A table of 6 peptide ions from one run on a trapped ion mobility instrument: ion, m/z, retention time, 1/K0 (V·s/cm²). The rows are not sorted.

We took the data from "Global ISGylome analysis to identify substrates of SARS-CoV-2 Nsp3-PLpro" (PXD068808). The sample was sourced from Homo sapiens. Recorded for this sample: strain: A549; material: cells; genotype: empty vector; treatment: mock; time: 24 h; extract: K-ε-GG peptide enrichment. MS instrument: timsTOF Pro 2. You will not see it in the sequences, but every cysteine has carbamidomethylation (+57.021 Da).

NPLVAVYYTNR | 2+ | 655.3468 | 34.1 min | 0.907
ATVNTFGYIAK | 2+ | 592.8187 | 32.0 min | 0.876
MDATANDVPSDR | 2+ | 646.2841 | 20.9 min | 0.871
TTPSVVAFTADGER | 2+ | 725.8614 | 32.6 min | 0.938
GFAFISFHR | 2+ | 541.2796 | 38.0 min | 0.837
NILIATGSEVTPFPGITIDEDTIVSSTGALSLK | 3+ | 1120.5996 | 56.2 min | 1.201